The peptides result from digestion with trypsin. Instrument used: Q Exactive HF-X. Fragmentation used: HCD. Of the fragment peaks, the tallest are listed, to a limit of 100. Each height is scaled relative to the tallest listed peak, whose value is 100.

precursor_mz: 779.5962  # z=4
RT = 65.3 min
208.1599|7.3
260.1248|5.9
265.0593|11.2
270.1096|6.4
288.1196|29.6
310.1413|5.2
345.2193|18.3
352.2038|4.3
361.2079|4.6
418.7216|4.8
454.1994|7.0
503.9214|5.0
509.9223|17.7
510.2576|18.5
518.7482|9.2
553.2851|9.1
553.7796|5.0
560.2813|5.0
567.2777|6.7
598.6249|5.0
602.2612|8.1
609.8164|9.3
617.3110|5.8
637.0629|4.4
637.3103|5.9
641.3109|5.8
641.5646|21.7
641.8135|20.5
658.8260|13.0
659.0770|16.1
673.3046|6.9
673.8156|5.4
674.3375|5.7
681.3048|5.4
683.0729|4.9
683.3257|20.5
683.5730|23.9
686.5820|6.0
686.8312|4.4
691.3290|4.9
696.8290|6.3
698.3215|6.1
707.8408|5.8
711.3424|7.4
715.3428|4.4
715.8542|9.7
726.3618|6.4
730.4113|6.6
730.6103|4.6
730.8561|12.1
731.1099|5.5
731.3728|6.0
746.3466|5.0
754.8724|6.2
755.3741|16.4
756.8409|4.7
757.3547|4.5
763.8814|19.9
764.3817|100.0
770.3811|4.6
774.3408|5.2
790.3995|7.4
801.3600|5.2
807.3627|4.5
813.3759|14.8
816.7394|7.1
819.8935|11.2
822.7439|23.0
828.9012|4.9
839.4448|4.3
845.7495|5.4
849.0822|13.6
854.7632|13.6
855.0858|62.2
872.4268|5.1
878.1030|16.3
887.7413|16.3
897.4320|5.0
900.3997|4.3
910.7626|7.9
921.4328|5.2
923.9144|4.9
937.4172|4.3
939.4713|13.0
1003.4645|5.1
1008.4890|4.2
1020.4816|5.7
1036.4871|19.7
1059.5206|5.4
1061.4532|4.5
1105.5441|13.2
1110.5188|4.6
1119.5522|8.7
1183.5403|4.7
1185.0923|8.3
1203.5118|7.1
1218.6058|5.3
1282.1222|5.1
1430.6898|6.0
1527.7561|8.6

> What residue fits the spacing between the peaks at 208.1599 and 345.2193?
Here the gap is 137.0594, a match for histidine (H) with its residue mass of 137.0589.

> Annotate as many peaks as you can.
208.16 y2+, 345.22 y3+, 361.21 y6++, 418.72 y7++, 813.38 y14++, 288.12 b3+, 681.30 b12++, 900.40 b16++, 352.20 y6-H2O++, 1020.48 y9-H3PO4+, 1119.55 y10-H3PO4+, 560.28 y10-H3PO4++, 609.82 y11-H3PO4++, 1430.69 y13-H3PO4+, 715.85 y13-H3PO4++, 1527.76 y14-H3PO4+, 764.38 y14-H3PO4++, 828.90 y15-H3PO4++, 897.43 y16-H3PO4++, 937.42 y16-H2O++, 1185.09 y21-H3PO4++, 270.11 b3-H2O+, 454.20 b5-H3PO4+, 696.83 b13-H3PO4++, 260.12 a3+, 310.14 internal PPD

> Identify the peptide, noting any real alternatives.
TGEPS(+79.97)PPHDILHEPPDVVS(+79.97)DDEK(+4.03)DHGK(+4.03)
Assignment confidence: firm

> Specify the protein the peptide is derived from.
RalA-binding protein 1 (RALBP1, Q15311), residues 44 to 70.

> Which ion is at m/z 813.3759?
m/z 813.3759 represents y14++, namely the last 14 residues (PPDVVSDDEKDHGK), charge 2+.

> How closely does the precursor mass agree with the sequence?
From the calculated m/z, 779.5938, an error of +3.1 ppm follows.

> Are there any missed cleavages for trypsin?
Missed cleavages: none.